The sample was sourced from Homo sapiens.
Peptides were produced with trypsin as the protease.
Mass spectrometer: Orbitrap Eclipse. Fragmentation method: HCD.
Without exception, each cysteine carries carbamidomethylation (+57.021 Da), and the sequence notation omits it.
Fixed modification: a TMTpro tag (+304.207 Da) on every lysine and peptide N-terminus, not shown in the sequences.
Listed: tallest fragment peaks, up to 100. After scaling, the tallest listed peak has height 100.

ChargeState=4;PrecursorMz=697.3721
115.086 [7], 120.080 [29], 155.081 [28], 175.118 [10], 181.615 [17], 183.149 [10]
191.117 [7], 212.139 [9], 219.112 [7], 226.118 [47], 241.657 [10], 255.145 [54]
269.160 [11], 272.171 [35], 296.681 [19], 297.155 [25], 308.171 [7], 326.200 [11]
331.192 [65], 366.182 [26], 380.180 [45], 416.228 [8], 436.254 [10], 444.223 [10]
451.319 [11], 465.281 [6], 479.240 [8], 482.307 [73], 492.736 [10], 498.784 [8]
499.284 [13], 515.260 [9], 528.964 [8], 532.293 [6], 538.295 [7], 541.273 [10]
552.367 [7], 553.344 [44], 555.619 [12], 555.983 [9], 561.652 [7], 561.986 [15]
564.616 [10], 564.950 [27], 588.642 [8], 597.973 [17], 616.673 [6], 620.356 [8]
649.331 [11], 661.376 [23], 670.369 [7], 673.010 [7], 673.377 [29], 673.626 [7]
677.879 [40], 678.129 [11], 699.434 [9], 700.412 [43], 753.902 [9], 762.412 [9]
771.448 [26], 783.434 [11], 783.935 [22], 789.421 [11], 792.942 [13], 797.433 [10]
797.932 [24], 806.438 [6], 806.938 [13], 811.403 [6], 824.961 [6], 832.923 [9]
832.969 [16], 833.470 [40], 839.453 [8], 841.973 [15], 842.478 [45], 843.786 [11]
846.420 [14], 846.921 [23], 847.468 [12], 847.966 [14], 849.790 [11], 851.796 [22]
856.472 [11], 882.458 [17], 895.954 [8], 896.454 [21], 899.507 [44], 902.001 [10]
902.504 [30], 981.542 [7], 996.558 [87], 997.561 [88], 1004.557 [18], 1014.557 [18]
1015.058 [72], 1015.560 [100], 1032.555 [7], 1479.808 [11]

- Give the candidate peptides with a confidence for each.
  - MRS(ph)PQPARPGSAAVPGAAFAPIPR (0.99)

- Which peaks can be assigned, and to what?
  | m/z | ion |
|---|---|
| 997.561 | y10+i |
| 996.558 | y10 |
| 482.307 | y4 |
| 331.192 | b3-H3PO4^2 |
| 255.145 | y2-NH3 |
| 226.118 | internal-PGA |
| 842.478 | y8 |
| 380.180 | b3^2 |
| 553.344 | y5 |
| 899.507 | y9 |
| 700.412 | y6 |
| 272.171 | y2 |
| 120.080 | immonium F |
| 771.448 | y7 |
| 297.155 | internal-QPA |
| 846.921 | b13^2+i |
| 661.376 | b3-H3PO4 |
| 296.681 | b2^2 |
| 1014.557 | y21^2 |
| 846.420 | b13^2 |
| 241.657 | y4^2 |
| 797.433 | b13-H3PO4^2 |
| 564.616 | b13^3 |
| 175.118 | y1 |
| 902.001 | y19^2 |
| 436.254 | b1 |
| 492.736 | b5^2 |
| 444.223 | internal-PGAAF |
| 515.260 | internal-PGAAFA |
| 498.784 | y10^2 |
| 895.954 | b14^2 |
| 465.281 | y4-NH3 |

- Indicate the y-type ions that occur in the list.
  y1, y2, y4, y5, y6, y7, y8, y9, y10, y19 and y21.

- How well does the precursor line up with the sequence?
  Taking 697.3707 as the calculated m/z, the error equals +2.0 ppm.

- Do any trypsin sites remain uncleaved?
  It contains 1, located after R2.